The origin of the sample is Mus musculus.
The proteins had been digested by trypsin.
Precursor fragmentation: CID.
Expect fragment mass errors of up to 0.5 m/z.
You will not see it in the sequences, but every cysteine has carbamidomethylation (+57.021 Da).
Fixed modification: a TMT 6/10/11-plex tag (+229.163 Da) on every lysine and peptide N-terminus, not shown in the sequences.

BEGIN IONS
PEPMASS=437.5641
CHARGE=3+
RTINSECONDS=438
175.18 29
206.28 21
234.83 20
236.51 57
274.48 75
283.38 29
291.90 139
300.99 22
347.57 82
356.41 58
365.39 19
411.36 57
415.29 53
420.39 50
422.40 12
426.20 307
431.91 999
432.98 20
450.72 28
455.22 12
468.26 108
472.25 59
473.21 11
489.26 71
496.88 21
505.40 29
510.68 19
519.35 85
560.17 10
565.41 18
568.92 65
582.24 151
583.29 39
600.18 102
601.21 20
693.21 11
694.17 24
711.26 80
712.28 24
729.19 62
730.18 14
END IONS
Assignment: ANGQENGHVR
Posterior probability: 0.99
Modifications: only the fixed ones
Formula: C50[13C]4H88N19[15N]O18
Monoisotopic mass: 1309.6690 Da
Precursor error: +1.1 ppm
Explained intensity: 68%
Cleavages seen: 8 of 9
Source protein: MARCKS-related protein (Marcksl1, P28667)
Location: 26-35
Stretches of unproven order: A1-N2
Ion assignments:
m/z 175.18: y1+
m/z 206.28: y3++
m/z 291.90: y5++
m/z 347.57: y6-H2O++ or y6-NH3++
m/z 415.29: b2+
m/z 420.39: y7++
m/z 431.91: p-H2O+++
m/z 450.72: b7++
m/z 468.26: y4+
m/z 472.25: b3+
m/z 473.21: b3+ isotope
m/z 519.35: b8++
m/z 568.92: b9++
m/z 582.24: y5+
m/z 600.18: b4+
m/z 601.21: b4+ isotope
m/z 711.26: y6+
m/z 712.28: y6+ isotope